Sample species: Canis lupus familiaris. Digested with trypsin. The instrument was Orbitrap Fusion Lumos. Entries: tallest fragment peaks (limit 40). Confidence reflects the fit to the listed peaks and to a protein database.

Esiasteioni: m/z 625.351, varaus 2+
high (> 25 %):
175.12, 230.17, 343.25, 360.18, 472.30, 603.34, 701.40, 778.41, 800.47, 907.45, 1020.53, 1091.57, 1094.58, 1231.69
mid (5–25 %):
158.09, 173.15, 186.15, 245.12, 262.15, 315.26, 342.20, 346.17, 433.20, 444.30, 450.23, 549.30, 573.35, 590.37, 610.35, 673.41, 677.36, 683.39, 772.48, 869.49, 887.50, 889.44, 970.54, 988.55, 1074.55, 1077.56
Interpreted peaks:
| m/z | ion |
|---|---|
| 158.09 | y1-NH3 |
| 175.12 | y1 |
| 230.17 | intact tag |
| 245.12 | y2-NH3 |
| 262.15 | y2 |
| 315.26 | a1 |
| 343.25 | b1 |
| 346.17 | y3-NH3 |
| 433.20 | y4-NH3 |
| 444.30 | a2 |
| 450.23 | y4 |
| 472.30 | b2 |
| 549.30 | y5 |
| 573.35 | b3 |
| 673.41 | a4 |
| 677.36 | y6 |
| 683.39 | b4-H2O |
| 701.40 | b4 |
| 772.48 | a5 |
| 778.41 | y7 |
| 800.47 | b5 |
| 869.49 | b6-H2O |
| 887.50 | b6 |
| 889.44 | y8-H2O |
| 907.45 | y8 |
| 970.54 | b7-H2O |
| 988.55 | b7 |
Suggested sequence: (tmt)-LETQVSTSR 0.99
Modified residues: a TMT 6/10/11-plex tag on the N-terminus
Molecular formula: C49[13C]4H93N14[15N]O19
Stretches of unproven order: none